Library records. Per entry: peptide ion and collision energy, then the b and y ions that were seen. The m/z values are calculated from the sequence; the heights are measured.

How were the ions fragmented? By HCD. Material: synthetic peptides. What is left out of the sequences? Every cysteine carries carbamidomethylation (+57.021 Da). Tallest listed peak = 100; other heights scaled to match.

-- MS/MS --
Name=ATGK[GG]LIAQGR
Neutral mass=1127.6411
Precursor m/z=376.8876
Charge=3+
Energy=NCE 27
 m/z (Th) INTENSITY       ion
 173.0921        11        b2
 175.1190         9        y1
 216.1217         3      y4²⁺
 232.1404        12        y2
 293.1714         1      b5²⁺
 360.1990        31        y3
 431.2361       100        y4
 450.2747         3      y7²⁺
 478.7854         1      y8²⁺
 529.3093         1      y9²⁺
 544.3202        36        y5
 585.3355        18        b5
 657.4042        28        y6
 698.4196         3        b6

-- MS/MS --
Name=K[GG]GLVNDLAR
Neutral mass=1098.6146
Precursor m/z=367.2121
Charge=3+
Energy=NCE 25
 m/z (Th) INTENSITY       ion
 175.1190        17        y1
 246.1561        72        y2
 300.1666        19        b2
 344.1928         5      y6²⁺
 359.2401        41        y3
 371.1981         2      b6²⁺
 413.2507       100        b3
 474.2671        44        y4
 512.3191        27        b4
 588.3100        69        y5
 626.3621         6        b5
 687.3784        11        y6
 741.3890        14        b6

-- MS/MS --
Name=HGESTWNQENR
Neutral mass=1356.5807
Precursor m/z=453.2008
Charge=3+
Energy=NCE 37
 m/z (Th) INTENSITY       ion
 175.1190        58        y1
 195.0876        98        b2
 256.6086         3      b5²⁺
 289.1619       100        y2
 324.1302        81        b3
 406.6697         3      b7²⁺
 411.1623        32        b4
 418.2045        63        y3
 512.2100        54        b5
 546.2631        69        y4
 582.2574         2      y9²⁺
 660.3060       100        y5
 698.2892        10        b6
 812.3322         8        b7
 846.3853         6        y6